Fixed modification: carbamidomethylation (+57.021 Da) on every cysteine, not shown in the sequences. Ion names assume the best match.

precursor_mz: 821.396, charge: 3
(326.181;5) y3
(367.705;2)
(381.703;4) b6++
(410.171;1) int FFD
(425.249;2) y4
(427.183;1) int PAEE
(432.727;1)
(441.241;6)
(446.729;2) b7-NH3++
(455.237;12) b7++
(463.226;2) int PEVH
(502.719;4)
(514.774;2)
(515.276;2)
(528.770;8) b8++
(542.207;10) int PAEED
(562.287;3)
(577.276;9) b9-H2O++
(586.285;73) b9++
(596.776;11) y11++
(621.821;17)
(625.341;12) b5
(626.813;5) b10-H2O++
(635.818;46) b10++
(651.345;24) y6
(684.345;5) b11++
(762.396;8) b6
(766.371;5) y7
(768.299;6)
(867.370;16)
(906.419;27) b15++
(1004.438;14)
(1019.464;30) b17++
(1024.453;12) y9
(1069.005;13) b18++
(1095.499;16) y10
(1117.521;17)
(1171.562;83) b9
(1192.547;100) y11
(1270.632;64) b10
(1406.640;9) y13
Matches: {"RKPQDHFFDVPAEEDPEVHLG": 0.99}
Mods: none
Cleavages seen: 12 of 20
Termini: one end was not made by the enzyme
Stretches of unproven order: R1-D5, P16-E17, H19-G21

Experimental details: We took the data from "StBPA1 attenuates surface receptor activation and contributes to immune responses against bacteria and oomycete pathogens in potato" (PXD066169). The sample originates from Solanum tuberosum. The sample: material: recombinant protein (GST-StBPA) in vitro kinase reaction; treatment: MBP-StBAK1 kinase domain. Proteins were cut into peptides with trypsin. Instrument used: Q Exactive.